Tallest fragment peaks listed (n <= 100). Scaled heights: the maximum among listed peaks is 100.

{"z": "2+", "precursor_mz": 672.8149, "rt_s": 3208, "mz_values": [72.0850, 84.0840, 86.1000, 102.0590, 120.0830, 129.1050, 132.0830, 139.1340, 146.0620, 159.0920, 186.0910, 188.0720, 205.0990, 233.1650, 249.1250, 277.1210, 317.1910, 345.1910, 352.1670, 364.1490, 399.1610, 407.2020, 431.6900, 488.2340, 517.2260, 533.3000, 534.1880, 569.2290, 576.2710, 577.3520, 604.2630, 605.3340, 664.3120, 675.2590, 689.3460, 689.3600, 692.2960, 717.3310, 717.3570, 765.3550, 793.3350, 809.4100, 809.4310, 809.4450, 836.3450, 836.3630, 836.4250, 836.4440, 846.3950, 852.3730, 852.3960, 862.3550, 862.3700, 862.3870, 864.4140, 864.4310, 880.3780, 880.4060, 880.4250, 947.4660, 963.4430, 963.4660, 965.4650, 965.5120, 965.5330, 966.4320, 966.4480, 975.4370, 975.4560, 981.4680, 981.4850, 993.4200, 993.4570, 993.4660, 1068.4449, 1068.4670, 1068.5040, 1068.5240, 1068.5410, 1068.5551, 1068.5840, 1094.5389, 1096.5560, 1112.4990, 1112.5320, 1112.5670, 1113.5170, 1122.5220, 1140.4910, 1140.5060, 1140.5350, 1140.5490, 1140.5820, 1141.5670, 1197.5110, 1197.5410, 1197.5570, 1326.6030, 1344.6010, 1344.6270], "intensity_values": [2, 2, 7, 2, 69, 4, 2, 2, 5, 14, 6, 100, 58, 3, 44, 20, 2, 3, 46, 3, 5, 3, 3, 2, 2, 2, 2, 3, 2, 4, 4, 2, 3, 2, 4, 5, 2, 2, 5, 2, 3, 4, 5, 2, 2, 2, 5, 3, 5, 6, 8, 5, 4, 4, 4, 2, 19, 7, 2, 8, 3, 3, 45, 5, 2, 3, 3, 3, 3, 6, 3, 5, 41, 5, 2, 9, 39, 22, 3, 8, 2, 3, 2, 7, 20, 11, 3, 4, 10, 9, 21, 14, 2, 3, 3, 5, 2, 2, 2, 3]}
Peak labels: 120.08: imm(F), 159.09: imm(W), 205.10: y1, 249.13: a2, 277.12: b2, 345.19: RTS internal, 352.17: y2, 364.15: b3, 431.69: b8-H2O^2, 488.23: b9-H2O^2, 664.31: precursor-NH3^2, 692.30: b6, 765.36: a7, 793.34: b7, 809.43: y6, 862.37: b8-H2O, 880.38: b8, 963.47: y8-H2O, 965.47: a9, 975.46: b9-H2O, 981.49: y8, 993.47: b9, 1068.50: y9, 1122.52: b10-H2O, 1140.54: b10, 1197.56: y10, 1344.63: precursor
Sequence: FESGDRTSIFW - near certain
Calculated mass: 1343.6146 Da; Share of listed intensity explained: 48%; Cleavages seen: 9 of 10; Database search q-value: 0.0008; Source protein: Eukaryotic translation initiation factor 3 subunit B (EIF3B, P55884); Neutral mass: 1343.615 Da

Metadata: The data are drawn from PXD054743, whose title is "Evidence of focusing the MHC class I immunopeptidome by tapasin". The sample analysed here came from Homo sapiens. Sample conditions: strain: LCL 721.220; material: B-lymphoblast cell line; genotype: HLA-B*44:02 with tapasin; extract: MHC class I immunoaffinity purified peptides, acid eluted; fraction: 8. Enzyme field: none; sample not digested. Tandem mass spectra were obtained on TripleTOF 5600.